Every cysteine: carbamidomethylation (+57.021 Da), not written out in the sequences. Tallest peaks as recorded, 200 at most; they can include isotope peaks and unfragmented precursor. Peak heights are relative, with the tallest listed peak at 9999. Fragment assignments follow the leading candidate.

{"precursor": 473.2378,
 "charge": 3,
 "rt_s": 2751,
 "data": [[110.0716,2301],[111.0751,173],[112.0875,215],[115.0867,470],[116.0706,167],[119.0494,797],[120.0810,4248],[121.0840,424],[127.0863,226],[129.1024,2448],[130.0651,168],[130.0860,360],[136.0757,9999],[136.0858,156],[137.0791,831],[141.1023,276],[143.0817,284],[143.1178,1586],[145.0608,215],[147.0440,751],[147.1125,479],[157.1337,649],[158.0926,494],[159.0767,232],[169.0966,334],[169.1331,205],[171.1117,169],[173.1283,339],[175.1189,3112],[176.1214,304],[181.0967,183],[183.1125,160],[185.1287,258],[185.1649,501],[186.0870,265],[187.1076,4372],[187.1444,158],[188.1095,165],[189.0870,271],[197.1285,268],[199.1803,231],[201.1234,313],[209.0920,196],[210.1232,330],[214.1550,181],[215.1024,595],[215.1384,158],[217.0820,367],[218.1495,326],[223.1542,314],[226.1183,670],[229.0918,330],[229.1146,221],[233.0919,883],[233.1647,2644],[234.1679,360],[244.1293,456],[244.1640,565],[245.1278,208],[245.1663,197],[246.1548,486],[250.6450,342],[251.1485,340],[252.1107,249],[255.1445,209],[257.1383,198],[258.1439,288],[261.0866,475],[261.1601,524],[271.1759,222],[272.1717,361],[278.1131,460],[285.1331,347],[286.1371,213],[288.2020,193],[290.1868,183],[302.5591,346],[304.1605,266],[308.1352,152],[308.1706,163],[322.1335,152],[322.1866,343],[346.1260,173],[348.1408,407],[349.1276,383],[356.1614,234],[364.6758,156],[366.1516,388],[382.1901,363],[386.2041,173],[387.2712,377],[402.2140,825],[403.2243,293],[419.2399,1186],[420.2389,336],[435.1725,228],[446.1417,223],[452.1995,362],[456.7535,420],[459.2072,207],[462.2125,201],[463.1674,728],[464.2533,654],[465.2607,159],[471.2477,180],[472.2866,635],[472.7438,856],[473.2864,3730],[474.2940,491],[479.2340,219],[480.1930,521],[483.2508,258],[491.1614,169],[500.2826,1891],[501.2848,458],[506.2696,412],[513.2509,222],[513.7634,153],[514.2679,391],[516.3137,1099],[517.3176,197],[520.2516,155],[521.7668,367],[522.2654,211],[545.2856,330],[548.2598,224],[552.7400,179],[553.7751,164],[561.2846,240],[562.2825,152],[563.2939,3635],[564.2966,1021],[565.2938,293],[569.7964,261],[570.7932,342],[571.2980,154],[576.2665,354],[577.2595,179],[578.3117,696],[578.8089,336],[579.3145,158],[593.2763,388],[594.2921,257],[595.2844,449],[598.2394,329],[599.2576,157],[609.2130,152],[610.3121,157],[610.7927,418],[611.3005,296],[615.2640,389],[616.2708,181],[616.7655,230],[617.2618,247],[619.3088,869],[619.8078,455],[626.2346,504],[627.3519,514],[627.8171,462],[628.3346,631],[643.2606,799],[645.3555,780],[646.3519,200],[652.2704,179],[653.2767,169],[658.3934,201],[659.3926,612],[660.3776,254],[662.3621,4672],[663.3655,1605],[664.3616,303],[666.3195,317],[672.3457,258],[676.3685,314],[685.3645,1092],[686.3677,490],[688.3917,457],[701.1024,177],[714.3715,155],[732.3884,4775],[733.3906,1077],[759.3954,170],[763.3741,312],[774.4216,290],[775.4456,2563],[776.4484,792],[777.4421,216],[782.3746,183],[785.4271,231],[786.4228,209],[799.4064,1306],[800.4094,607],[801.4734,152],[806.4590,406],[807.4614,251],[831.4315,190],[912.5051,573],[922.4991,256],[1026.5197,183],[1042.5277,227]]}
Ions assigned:
110.0716 → H immonium
111.0751 → H immonium+i
112.0875 → R-NH3 immonium
120.0810 → F immonium
121.0840 → F immonium+i
136.0757 → Y immonium
137.0791 → Y immonium+i
145.0608 → int GS
158.0926 → y1-NH3
175.1189 → y1
176.1214 → y1+i
210.1232 → y3²⁺
223.1542 → int HI-CO
226.1183 → int VGS-H2O
229.0918 → int NN
244.1293 → int VGS
245.1278 → y4-NH3²⁺
251.1485 → int HI
252.1107 → int NH
261.0866 → b2-NH3
278.1131 → b2
322.1335 → b5²⁺
322.1866 → y2
366.1516 → int NNH
402.2140 → y3-NH3
419.2399 → y3
456.7535 → y8²⁺
479.2340 → int NNHI
480.1930 → int NNNH
506.2696 → y4
545.2856 → y5-H2O
563.2939 → y5
564.2966 → y5+i
570.7932 → y10²⁺
571.2980 → y10²⁺+i
615.2640 → a5
616.2708 → a5+i
619.3088 → y11-NH3²⁺
619.8078 → y11-NH3²⁺+i
626.2346 → b5-NH3
627.8171 → y11²⁺
643.2606 → b5
662.3621 → y6
663.3655 → y6+i
775.4456 → y7
776.4484 → y7+i
912.5051 → y8
Candidates:
1. YNNNHIVGSPFR 99%
PTMs: none
Formula: C63H92N20O18
Theoretical neutral mass: 1416.6898 Da
Precursor mass error: +1.2 ppm
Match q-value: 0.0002
Source protein: Calponin-homology (CH) domain-containing protein (GEV33_006062, A0A8J6HDC3)
Residues: 2495-2506
Organism: Tenebrio molitor
Precursor neutral mass: 1416.692 Da
Probably mixed in: FIIDKNGQPVER/3 at m/z 472.59, with b2 261.1601, y2 304.1605, y4 500.2826, y6 685.3645, y7 799.4064, y9 1042.5277

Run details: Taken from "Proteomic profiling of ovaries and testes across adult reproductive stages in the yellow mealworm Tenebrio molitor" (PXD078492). The sample was obtained from Tenebrio molitor. Conditions of this sample: material: ovary; time: 1 days post-eclosion. The enzyme used for digestion was trypsin. Instrument and fragmentation method: Q Exactive HF, HCD.